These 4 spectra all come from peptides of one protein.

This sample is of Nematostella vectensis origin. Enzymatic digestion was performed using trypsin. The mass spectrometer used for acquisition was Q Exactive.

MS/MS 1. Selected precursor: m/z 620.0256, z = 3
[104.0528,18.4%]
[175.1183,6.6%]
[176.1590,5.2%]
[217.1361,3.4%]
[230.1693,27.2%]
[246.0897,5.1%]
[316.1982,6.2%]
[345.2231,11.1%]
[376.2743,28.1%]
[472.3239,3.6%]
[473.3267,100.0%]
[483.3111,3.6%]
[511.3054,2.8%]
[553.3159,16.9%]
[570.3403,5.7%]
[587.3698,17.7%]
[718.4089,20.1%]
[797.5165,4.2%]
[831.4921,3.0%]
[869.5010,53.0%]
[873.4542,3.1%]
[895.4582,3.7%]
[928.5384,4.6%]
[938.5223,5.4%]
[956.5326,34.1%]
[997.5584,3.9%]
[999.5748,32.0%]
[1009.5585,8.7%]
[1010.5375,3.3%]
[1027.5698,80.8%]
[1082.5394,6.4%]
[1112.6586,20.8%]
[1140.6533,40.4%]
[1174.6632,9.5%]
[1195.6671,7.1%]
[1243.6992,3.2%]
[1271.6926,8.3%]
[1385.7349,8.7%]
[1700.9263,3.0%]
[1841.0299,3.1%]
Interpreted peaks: {"376.2743": "y1 +K[+229.1629]", "473.3267": "y2 +P", "587.3698": "y3 +N", "718.4089": "y4 +M", "831.4921": "y5 +I", "869.5010": "b6", "956.5326": "b7 +S", "1027.5698": "b8 +A", "1140.6533": "b9 +I", "1271.6926": "b10 +M", "1385.7349": "b11 +N", "570.3403": "y3-NH3", "938.5223": "b7-H2O", "1009.5585": "b8-H2O", "1010.5375": "b8-NH3", "928.5384": "a7", "999.5748": "a8", "1112.6586": "a9", "1243.6992": "a10", "246.0897": "int MN", "104.0528": "Imm-M", "230.1693": "tag ion"}
Matches:
  [+229.1629]-RPISADSAIMNPK[+229.1629], 0.99

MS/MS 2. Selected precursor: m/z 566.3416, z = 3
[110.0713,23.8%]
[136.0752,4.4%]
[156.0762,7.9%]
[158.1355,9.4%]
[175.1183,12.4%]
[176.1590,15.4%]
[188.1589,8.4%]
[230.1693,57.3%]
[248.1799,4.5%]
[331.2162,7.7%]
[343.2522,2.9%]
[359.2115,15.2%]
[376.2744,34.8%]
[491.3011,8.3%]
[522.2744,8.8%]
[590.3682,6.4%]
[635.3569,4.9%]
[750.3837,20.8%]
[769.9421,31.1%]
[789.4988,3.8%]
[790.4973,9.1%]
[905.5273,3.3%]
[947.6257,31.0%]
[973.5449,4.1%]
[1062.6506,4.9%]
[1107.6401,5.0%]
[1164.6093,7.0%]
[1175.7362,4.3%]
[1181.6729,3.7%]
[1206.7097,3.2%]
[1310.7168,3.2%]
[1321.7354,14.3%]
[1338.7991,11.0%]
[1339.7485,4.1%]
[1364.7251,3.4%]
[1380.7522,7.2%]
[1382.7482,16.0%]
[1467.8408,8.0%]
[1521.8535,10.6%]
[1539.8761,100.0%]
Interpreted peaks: {"376.2744": "y1 +K[+229.1629]", "491.3011": "y2 +D", "590.3682": "y3 +V", "947.6257": "y4 +K[+229.1629]", "1062.6506": "y5 +D", "1175.7362": "y6 +I", "1338.7991": "y7 +Y", "359.2115": "b1 +[+229.1629]-E", "522.2744": "b2 +Y", "635.3569": "b3 +I", "750.3837": "b4 +D", "1107.6401": "b5 +K[+229.1629]", "1206.7097": "b6 +V", "1321.7354": "b7 +D", "331.2162": "a1", "136.0752": "Imm-Y", "230.1693": "tag ion"}
Matches:
  [+229.1629]-EYIDK[+229.1629]VDK[+229.1629], 0.99

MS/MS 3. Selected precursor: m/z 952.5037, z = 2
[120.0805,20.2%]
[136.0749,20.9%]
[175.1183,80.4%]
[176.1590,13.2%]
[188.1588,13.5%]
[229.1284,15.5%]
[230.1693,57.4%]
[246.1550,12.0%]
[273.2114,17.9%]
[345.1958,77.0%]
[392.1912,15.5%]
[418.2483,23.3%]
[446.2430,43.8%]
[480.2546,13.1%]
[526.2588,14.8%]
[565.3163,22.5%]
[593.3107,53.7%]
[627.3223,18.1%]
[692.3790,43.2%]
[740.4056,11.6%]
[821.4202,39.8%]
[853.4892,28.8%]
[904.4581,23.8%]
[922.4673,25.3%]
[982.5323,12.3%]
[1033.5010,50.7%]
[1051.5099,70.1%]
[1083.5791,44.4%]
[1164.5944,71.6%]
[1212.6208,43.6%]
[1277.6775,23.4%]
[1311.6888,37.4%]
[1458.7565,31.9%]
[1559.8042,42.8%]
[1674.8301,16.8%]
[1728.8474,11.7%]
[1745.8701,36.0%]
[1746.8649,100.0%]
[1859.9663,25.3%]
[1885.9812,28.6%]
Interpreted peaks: {"175.1183": "y1 +R", "246.1550": "y2 +A", "480.2546": "y4 +AY", "627.3223": "y5 +F", "740.4056": "y6 +I", "853.4892": "y7 +L", "982.5323": "y8 +E", "1083.5791": "y9 +T", "1212.6208": "y10 +E", "1311.6888": "y11 +V", "1458.7565": "y12 +F", "1559.8042": "y13 +T", "345.1958": "b1 +[+229.1629]-D", "446.2430": "b2 +T", "593.3107": "b3 +F", "692.3790": "b4 +V", "821.4202": "b5 +E", "922.4673": "b6 +T", "1051.5099": "b7 +E", "1164.5944": "b8 +L", "1277.6775": "b9 +I", "229.1284": "y2-NH3", "392.1912": "y3-NH3", "904.4581": "b6-H2O", "1033.5010": "b7-H2O", "418.2483": "a2", "565.3163": "a3", "120.0805": "Imm-F", "136.0749": "Imm-Y", "230.1693": "tag ion"}
Matches:
  [+229.1629]-DTFVETELIFAYAR, 0.99

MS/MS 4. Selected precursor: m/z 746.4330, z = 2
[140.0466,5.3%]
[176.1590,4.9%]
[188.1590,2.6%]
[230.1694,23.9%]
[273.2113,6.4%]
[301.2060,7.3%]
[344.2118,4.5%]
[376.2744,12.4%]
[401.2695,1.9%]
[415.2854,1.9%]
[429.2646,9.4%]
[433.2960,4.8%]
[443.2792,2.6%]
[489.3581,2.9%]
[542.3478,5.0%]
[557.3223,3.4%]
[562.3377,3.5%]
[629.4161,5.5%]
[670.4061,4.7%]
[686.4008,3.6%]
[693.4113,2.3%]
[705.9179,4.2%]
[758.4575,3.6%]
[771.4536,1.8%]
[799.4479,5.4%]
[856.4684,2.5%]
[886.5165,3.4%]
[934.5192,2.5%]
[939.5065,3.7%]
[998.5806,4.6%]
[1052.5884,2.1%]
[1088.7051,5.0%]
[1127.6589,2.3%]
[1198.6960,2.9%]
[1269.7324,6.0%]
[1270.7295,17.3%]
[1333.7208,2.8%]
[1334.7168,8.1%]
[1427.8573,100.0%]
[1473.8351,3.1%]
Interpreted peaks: {"376.2744": "y1 +K[+229.1629]", "489.3581": "y2 +I", "693.4113": "y4 +GM[+15.9949]", "301.2060": "b1 +[+229.1629]-A", "429.2646": "b2 +Q", "542.3478": "b3 +L", "670.4061": "b4 +Q", "799.4479": "b5 +E", "856.4684": "b6 +G", "629.4161": "y4-CH4SO", "758.4575": "y5-CH4SO", "886.5165": "y6-CH4SO", "1127.6589": "y8-CH4SO", "939.5065": "b7-CH4SO", "1052.5884": "b8-CH4SO", "273.2113": "a1", "401.2695": "a2", "771.4536": "a5", "230.1694": "tag ion"}
Matches:
  [+229.1629]-AQLQEGM[+15.9949]IK[+229.1629], 0.99

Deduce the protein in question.
Clathrin heavy chain (NEMVEDRAFT_v1g163153, A7RVC0).